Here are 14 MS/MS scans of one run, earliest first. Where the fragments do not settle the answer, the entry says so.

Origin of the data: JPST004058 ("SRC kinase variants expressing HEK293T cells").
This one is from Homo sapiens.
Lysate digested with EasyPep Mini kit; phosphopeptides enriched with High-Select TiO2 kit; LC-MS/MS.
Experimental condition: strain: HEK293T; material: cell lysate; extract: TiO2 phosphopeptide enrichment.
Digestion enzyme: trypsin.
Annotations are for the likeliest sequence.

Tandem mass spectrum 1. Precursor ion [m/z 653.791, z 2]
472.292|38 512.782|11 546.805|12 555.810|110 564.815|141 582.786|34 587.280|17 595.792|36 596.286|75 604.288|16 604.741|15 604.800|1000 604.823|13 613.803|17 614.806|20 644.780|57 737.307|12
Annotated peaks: y4 472.292 | b6-H3PO4 737.307 | precursor-H3PO4^2 604.800 | precursor-H2O^2 644.780
What it could be:
- S[+79.9663]RSRTS[+79.9663]PVTR (outside chance)
- SRS[+79.9663]RTS[+79.9663]PVTR (outside chance)
- SRSRT[+79.9663]S[+79.9663]PVTR (outside chance)

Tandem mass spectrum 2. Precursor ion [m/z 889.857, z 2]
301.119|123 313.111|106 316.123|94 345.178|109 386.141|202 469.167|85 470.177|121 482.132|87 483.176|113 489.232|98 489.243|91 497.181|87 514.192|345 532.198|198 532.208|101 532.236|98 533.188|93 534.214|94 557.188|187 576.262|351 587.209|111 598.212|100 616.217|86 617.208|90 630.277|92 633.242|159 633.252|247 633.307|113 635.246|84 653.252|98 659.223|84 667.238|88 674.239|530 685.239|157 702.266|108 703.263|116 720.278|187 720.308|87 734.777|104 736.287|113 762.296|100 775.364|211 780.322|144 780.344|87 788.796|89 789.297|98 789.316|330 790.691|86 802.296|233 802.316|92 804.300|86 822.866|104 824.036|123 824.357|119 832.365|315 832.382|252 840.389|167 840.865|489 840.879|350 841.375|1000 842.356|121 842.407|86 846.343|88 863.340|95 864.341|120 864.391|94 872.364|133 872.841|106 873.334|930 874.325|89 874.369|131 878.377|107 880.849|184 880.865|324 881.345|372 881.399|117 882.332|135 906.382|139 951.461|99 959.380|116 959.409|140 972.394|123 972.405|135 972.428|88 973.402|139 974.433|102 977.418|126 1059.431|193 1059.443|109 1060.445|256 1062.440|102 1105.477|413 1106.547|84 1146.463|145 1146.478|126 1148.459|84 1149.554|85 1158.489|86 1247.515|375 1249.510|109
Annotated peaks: y5 587.209 | y6 +S 674.239 | y7 +Q 802.296 | y8 +A 873.334 | y9 +V 972.405 | y10 +S 1059.431 | y11 +S 1146.463 | y12 +T 1247.515 | y15^2 +NSE 789.316 | y16^2 +N 846.343 | b3 +SNN 316.123 | b5 +SE 532.198 | b6 +T 633.252 | b7 +S 720.278 | b9 +SV 906.382 | b10 +A 977.418 | b11 +Q 1105.477 | b13 +SG 1249.510 | y3-H3PO4 345.178 | y5-H3PO4 489.232 | y6-H3PO4 576.262 | y8-H3PO4 775.364 | y12-H3PO4 1149.554 | y15-H2O^2 780.322 | b5-H2O 514.192 | b6-NH3 616.217 | b7-H2O 702.266 | b7-NH3 703.263 | b8-H2O 789.297 | b10-H2O 959.409 | precursor-H3PO4^2 840.865 | precursor-H2O^2 880.849 | precursor-NH3^2 881.345 | y9 iso1 973.402
What it could be:
- SNNSETSSVAQSGSES[+79.9663]K (uncertain)
- SNNSETSSVAQSGS[+79.9663]ESK (uncertain)

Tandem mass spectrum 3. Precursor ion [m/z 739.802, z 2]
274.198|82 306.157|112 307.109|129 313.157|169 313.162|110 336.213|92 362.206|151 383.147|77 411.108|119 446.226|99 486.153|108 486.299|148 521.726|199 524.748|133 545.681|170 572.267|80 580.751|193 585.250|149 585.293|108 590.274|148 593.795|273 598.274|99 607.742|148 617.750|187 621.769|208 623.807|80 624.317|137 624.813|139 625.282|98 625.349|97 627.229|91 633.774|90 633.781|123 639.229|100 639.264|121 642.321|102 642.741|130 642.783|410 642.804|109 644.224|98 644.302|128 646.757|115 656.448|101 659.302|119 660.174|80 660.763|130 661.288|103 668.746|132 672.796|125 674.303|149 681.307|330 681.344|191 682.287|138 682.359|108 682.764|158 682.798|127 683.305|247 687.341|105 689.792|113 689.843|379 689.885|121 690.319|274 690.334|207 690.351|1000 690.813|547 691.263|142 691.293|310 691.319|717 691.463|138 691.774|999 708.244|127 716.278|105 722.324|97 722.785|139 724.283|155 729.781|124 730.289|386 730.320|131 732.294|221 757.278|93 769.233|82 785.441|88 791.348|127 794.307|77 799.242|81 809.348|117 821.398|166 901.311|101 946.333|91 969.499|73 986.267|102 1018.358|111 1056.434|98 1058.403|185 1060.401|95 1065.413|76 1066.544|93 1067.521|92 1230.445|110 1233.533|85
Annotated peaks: y5 625.282 | y6 +P 722.324 | y8 +ES[+79.9663] 1018.358 | y11^2 +SSK 660.763 | b6 590.274 | b7 +S[+79.9663] 757.278 | y7-H3PO4 791.348 | y9-H3PO4^2 524.748 | b6-H2O 572.267 | b7-H3PO4 659.302 | b12-NH3^2 644.224 | precursor-H3PO4^2 690.813 | precursor-H3PO4^2 iso1 691.319
What it could be:
- ASSSKES[+79.9663]PS[+79.9663]PSVR (uncertain)
- ASSSKES[+79.9663]PSPS[+79.9663]VR (outside chance)

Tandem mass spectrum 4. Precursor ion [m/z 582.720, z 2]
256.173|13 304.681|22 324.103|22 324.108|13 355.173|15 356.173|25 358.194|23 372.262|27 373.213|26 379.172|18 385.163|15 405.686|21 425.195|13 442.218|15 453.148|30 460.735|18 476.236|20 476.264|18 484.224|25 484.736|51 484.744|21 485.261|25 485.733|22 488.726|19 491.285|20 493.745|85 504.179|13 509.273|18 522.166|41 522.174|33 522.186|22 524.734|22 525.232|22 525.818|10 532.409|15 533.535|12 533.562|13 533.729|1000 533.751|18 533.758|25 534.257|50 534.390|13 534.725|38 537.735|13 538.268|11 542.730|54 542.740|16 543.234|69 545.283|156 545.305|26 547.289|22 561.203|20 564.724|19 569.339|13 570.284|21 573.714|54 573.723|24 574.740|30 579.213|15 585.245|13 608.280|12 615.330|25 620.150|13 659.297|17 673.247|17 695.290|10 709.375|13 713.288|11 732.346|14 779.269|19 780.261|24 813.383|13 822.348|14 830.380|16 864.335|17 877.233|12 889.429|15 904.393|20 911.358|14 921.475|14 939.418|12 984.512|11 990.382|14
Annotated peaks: y4 545.283 | b2 +RS[+79.9663] 324.108 | b3 +E 453.148 | b4 +S[+79.9663] 620.150 | b6 +PC[+57.0215] 877.233 | b3-H3PO4 355.173 | b4-H3PO4 522.174 | precursor-H3PO4^2 533.729 | precursor-H2O^2 573.714
What it could be:
- RS[+79.9663]ES[+79.9663]PC[+57.0215]LR (probable)

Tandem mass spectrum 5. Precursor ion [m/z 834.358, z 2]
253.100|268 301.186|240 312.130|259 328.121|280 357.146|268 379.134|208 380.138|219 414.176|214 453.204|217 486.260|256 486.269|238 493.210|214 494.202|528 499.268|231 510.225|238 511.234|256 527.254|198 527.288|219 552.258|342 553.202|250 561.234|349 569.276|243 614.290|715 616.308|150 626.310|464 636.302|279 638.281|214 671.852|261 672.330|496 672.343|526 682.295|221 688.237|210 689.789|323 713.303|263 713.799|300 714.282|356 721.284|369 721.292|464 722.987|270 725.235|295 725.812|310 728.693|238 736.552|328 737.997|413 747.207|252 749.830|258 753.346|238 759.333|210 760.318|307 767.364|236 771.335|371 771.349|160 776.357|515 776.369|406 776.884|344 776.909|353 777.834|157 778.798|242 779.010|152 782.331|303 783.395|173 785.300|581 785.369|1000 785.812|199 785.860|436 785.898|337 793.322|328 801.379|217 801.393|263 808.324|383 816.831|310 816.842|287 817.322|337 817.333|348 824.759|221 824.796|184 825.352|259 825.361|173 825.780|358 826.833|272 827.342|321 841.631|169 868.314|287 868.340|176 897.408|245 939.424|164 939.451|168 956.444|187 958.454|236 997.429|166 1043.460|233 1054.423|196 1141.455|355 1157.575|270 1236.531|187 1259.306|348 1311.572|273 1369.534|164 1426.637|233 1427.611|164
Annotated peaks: y3 +GPK 301.186 | y5 +GQ 486.269 | y7 +GE 672.330 | y11 1054.423 | y12 +S 1141.455 | y14 +GL 1311.572 | y16^2 +GG 713.303 | b4 357.146 | b5 +G 414.176 | b6 +L 527.254 | b7 +S 614.290 | b9 +SS[+79.9663] 868.314 | y11-H3PO4 956.444 | y12-H3PO4 1043.460 | y13-H2O 1236.531 | b6-NH3 510.225 | precursor-H3PO4^2 785.369 | precursor-H2O^2 825.352 | y16^2 iso1 713.799
What it could be:
- NQGGGLSSS[+79.9663]GAGEGQGPK (favoured)
- NQGGGLSS[+79.9663]SGAGEGQGPK (outside chance)

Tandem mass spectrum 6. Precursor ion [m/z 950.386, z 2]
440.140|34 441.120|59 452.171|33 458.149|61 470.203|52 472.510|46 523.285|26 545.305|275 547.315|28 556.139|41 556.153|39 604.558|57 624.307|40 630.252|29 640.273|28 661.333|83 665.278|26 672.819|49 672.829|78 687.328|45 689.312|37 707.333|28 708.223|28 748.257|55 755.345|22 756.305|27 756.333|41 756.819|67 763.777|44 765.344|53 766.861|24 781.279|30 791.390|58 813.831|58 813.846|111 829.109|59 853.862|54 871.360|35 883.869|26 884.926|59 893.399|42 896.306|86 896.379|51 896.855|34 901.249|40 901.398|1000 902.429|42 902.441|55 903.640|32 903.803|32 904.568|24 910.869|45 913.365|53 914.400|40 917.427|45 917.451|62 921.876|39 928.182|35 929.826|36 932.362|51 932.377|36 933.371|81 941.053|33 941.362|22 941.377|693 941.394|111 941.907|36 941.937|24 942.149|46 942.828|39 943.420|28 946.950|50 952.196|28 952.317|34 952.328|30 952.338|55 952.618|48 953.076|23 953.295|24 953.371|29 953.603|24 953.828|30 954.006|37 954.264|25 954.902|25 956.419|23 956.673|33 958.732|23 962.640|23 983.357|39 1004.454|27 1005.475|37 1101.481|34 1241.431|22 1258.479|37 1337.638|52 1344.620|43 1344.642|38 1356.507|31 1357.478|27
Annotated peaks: y4 545.305 | y7 +QED 917.427 | y8 +S 1004.454 | y10^2 +KD 624.307 | y11 +P 1344.642 | y11^2 672.819 | y12^2 +S[+79.9663] 756.333 | y13^2 +D 813.831 | y14^2 +D 871.360 | y15^2 +T 921.876 | b5 556.139 | b7 +PK 781.279 | b8 +D 896.306 | y9-H2O 1101.481 | y12-H3PO4^2 707.333 | y15-NH3^2 913.365 | b5-H3PO4 458.149 | b8-NH3^2 440.140 | precursor-H3PO4^2 901.398 | precursor-H2O^2 941.377
What it could be:
- GTDDS[+79.9663]PKDSQEDLQER (secure)

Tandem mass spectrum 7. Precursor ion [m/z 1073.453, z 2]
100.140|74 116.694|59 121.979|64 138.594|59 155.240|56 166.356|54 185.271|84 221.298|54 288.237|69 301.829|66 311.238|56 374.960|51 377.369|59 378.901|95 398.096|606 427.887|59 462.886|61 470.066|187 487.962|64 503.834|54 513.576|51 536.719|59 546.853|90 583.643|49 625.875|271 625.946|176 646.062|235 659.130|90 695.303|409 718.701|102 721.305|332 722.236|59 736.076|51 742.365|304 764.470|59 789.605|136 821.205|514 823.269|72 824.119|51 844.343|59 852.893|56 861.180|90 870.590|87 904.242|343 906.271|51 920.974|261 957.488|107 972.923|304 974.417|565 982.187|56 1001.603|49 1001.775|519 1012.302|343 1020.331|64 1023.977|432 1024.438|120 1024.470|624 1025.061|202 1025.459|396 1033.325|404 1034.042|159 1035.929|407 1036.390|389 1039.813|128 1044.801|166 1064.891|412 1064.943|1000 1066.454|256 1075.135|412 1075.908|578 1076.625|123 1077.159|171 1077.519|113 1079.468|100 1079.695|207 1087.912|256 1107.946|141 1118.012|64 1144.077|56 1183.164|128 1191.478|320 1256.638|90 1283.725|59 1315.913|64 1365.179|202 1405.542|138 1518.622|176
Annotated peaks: y9 1024.470 | y10 +S[+79.9663] 1191.478 | y12^2 +PT 695.303 | y13 +E 1518.622 | y17^2 972.923 | b13 1405.542 | b10-H3PO4 1024.438 | precursor-NH3^2 1064.943
What it could be:
- SNPTPMEPTS[+79.9663]PGEHQQNSK (uncertain)
- SNPTPMEPTSPGEHQQNS[+79.9663]K (outside chance)

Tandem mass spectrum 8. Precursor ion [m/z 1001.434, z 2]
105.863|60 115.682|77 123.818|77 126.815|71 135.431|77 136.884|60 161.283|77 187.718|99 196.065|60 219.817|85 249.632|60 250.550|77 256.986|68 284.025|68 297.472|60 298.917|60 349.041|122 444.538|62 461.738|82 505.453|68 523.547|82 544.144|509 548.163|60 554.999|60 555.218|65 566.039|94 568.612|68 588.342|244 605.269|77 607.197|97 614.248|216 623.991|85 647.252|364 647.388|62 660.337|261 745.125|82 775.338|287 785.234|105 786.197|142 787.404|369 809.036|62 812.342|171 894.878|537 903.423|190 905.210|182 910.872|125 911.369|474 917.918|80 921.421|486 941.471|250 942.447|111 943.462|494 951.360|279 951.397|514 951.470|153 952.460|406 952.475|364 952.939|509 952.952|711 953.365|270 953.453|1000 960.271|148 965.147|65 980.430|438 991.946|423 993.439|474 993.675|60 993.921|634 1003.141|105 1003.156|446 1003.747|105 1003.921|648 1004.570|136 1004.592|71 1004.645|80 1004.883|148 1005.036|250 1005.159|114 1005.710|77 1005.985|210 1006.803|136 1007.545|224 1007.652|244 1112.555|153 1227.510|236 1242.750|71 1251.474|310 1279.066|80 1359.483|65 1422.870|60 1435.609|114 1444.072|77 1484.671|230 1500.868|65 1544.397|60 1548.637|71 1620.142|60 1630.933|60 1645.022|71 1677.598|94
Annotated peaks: y5 660.337 | y12 1484.671 | b6 647.252 | b7 +K 775.338 | b11 1227.510 | y8-H2O 941.471 | y8-NH3 942.447 | y10-H2O^2 605.269 | precursor-H3PO4^2 952.460
What it could be:
- TDDVSEKTS[+79.9663]LADQEEVR (uncertain)
- TDDVSEKT[+79.9663]SLADQEEVR (outside chance)

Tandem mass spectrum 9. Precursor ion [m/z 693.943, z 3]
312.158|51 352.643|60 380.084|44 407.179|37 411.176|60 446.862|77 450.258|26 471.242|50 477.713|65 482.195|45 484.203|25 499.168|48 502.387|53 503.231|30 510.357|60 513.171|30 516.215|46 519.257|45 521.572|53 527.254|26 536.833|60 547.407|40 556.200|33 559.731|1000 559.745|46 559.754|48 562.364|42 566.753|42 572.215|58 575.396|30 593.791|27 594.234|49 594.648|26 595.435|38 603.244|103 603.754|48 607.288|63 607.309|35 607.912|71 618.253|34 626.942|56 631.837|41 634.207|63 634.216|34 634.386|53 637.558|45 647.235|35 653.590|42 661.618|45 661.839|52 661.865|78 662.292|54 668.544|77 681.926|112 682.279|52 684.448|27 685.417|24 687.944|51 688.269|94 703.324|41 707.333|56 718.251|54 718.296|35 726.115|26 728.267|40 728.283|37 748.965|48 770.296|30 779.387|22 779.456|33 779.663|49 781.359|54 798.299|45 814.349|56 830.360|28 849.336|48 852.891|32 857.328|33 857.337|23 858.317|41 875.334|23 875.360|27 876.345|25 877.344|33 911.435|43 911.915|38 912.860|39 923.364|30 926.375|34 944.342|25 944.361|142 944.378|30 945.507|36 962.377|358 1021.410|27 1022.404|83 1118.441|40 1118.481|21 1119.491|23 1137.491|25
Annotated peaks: y4 519.257 | y6 +TS 707.333 | y8 +Y[+79.9663]A 1021.410 | y9 +P 1118.441 | y9^2 559.731 | y10^2 +S 603.244 | y15^3 607.912 | b7 875.334 | b8 +S 962.377 | y10-H2O^2 594.234 | b6-H2O 728.283 | b7-H2O 857.328 | b7-NH3 858.317 | b8-H2O 944.361 | precursor-H2O^3 687.944 | precursor-NH3^3 688.269 | internal PY[+79.9663]AT 513.171 | b7 iso1 876.345
What it could be:
- EESRDEESPY[+79.9663]ATSLYHS (probable)

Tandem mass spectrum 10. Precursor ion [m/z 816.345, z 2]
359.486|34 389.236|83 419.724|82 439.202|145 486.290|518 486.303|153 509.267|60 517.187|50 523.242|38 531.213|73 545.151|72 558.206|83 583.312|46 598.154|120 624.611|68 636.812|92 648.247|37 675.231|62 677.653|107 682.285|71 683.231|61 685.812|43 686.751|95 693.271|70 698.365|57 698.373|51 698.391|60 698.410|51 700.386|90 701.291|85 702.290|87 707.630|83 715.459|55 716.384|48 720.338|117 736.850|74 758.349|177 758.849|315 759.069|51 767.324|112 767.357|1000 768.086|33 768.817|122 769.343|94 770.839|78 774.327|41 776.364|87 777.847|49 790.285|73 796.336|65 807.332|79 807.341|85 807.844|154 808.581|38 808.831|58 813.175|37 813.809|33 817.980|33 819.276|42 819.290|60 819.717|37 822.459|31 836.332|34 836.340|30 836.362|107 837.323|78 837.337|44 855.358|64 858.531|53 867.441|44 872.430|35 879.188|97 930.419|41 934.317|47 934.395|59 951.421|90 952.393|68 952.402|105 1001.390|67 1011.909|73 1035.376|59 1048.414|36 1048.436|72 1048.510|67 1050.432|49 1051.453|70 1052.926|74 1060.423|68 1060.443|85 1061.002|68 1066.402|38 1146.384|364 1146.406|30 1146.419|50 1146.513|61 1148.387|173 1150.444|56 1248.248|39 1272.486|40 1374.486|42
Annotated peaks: y3 +ELK 389.236 | y4 +P 486.290 | y6 +PD 698.373 | y8 +SS[+79.9663] 952.402 | b6 767.324 | b7 +S[+79.9663] 934.317 | b9 +PD 1146.384 | b11^2 +PE 686.751 | y5-H2O 583.312 | y8-H2O 934.395 | b7-H3PO4 836.332 | b9-H3PO4 1048.414 | precursor-H3PO4^2 767.357 | precursor-H2O^2 807.341 | precursor-NH3^2 807.844
What it could be:
- RSC[+57.0215]FESS[+79.9663]PDPELK (probable)
- RSC[+57.0215]FES[+79.9663]SPDPELK (outside chance)

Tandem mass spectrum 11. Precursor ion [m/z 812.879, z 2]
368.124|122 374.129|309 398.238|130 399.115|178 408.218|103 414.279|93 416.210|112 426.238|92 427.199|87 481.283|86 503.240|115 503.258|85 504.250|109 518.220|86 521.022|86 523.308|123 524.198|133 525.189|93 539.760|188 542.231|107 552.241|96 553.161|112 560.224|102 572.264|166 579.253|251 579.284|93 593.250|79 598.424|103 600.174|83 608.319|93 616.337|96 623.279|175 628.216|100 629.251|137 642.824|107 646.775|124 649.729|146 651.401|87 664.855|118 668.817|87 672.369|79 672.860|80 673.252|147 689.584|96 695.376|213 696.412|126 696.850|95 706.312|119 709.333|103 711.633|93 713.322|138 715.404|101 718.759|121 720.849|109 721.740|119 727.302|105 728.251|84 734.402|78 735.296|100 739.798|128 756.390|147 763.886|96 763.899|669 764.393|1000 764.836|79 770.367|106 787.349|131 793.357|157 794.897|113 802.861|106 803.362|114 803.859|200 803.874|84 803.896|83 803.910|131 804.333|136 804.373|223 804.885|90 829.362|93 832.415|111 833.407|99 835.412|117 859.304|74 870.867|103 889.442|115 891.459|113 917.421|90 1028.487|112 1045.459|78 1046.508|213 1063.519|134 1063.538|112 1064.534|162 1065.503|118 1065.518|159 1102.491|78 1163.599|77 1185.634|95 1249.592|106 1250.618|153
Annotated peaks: y5 579.253 | y7 +PR 832.415 | y12^2 720.849 | b4 426.238 | b7 +SLS[+79.9663] 793.357 | b9 +PR 1046.508 | y5-H3PO4 481.283 | b7-H3PO4 695.376 | b9-H2O 1028.487 | precursor-H3PO4^2 763.886 | precursor-H2O^2 803.874 | precursor-NH3^2 804.373
What it could be:
- SPQLSLS[+79.9663]PRPAS[+79.9663]PK (favoured)
- SPQLS[+79.9663]LSPRPAS[+79.9663]PK (outside chance)
- S[+79.9663]PQLSLSPRPAS[+79.9663]PK (outside chance)

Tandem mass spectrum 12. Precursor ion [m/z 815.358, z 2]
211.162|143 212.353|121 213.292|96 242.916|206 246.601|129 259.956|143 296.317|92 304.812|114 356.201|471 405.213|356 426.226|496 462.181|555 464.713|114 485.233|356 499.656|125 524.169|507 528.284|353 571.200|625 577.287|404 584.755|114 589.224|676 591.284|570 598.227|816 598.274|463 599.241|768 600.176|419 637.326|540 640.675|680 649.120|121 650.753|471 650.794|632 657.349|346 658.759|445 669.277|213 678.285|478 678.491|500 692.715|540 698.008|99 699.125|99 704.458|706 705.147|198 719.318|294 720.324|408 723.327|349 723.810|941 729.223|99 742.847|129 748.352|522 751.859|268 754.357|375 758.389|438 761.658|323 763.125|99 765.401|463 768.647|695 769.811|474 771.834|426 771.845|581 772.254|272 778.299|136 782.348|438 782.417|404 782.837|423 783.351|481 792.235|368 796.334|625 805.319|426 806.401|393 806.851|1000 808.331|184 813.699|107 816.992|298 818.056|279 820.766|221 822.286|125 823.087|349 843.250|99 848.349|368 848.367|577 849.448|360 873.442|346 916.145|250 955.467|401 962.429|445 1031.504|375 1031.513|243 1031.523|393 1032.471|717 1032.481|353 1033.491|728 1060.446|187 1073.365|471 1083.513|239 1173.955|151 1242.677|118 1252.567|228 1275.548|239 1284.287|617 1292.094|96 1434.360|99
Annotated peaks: y6 719.318 | y7 +E 848.367 | y9 +AI 1032.481 | y12^2 +GLY[+79.9663] 723.327 | y13^2 +P 771.845 | b5 598.227 | b6 +A 669.277 | b7 +I 782.348 | a7 754.357 | precursor-NH3^2 806.851
What it could be:
- SPGLY[+79.9663]AIEEGEQEK (probable)
- S[+79.9663]PGLYAIEEGEQEK (outside chance)

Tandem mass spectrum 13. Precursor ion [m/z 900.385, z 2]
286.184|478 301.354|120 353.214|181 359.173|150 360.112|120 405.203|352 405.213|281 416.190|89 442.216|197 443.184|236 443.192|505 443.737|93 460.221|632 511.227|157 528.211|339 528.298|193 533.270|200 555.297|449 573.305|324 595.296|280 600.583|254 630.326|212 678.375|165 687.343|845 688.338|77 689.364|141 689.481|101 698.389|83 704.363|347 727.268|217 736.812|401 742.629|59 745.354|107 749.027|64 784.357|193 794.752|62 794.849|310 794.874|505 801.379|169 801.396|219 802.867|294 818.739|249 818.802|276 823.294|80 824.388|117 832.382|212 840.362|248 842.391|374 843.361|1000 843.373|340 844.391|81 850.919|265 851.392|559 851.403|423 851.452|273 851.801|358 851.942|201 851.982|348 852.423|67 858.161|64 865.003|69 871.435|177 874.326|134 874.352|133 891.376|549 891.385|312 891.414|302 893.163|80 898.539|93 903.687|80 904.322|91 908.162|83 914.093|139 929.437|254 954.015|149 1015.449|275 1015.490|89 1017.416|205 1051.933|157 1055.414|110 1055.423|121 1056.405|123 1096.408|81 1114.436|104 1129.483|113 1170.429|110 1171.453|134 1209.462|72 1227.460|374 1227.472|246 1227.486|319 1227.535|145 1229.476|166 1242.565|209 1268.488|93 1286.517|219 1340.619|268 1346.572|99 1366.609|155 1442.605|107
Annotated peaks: y3 +TER 405.213 | y4 +Q 533.270 | y6 +PG 687.343 | y7 +N 801.379 | y9 +SS[+79.9663] 1055.414 | y9^2 528.211 | y10 +D 1170.429 | y11 +G 1227.460 | y14^2 +FTL 794.849 | y15^2 +P 843.361 | b3 +NPF 359.173 | b4 +T 460.221 | b5 +L 573.305 | b6 +G 630.326 | b7 +D 745.354 | b8 +S 832.382 | y7-NH3 784.357 | y11-H3PO4 1129.483 | y11-H2O 1209.462 | y12-H3PO4 1242.565 | b4-H2O 442.216 | b4-NH3 443.192 | b5-H2O 555.297 | b10-H3PO4 1015.449 | b10-NH3 1096.408 | precursor-H3PO4^2 851.392 | precursor-H2O^2 891.376
What it could be:
- NPFTLGDSS[+79.9663]NPGQTER (favoured)
- NPFTLGDS[+79.9663]SNPGQTER (outside chance)

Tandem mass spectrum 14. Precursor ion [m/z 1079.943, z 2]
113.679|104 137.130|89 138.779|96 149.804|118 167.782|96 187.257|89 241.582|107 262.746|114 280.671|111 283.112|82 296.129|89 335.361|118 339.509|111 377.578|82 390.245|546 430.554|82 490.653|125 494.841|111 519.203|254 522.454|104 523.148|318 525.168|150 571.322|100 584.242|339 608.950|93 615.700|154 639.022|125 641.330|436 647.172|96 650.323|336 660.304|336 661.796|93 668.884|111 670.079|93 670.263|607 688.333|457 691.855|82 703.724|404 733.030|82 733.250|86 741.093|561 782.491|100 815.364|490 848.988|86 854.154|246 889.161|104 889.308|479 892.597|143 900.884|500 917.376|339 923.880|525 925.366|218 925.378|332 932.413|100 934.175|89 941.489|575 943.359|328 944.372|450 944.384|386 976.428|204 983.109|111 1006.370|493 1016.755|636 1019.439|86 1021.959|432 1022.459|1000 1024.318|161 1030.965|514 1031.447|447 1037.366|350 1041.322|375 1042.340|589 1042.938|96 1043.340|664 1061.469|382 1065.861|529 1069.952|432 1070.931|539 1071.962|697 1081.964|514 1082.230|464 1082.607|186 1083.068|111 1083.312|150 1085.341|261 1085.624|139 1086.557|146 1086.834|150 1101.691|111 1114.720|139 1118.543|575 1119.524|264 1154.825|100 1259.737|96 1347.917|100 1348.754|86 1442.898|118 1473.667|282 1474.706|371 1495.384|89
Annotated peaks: y5 650.323 | y9 1118.543 | y12 +PEE 1473.667 | b6 519.203 | b10 1041.322 | y14-H3PO4^2 815.364 | b10-H3PO4 943.359 | precursor-H3PO4^2 1030.965 | precursor-H2O^2 1070.931
What it could be:
- GESSASS[+79.9663]PEEPEEITC[+57.0215]LEK (probable)